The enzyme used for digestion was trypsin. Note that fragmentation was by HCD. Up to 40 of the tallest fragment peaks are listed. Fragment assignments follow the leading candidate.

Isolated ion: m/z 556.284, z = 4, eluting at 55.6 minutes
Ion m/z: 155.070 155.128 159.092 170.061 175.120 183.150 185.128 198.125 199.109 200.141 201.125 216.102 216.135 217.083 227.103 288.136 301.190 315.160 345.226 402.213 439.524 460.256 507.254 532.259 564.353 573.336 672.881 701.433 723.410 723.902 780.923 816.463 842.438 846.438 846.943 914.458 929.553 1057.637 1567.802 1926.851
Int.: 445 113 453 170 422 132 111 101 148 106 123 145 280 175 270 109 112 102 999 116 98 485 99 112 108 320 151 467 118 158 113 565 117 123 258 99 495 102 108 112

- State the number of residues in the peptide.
  19 residues in total.

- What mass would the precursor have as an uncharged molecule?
  (m/z − 1.00728) × 4 = 2221.107 Da.

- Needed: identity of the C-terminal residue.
  R, that is, arginine.

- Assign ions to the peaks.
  {"175.120": "y(1)", "345.226": "y(3)", "460.256": "y(4)", "573.336": "y(5)", "701.433": "y(6)", "816.463": "y(7)", "929.553": "y(8)", "1057.637": "y(9)", "672.881": "y(12)^2+", "723.410": "y(13)^2+", "780.923": "y(14)^2+", "846.438": "y(15)^2+", "216.135": "b(2)", "402.213": "b(3)", "198.125": "b(2)-18", "199.109": "b(2)-17", "200.141": "internal AK", "217.083": "internal DT", "159.092": "immonium W"}

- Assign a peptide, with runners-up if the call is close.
  SKWEMDTSEAKLDKLDGLR
How sure: firm

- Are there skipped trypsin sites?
  3 skipped, after K2, K11 and K14.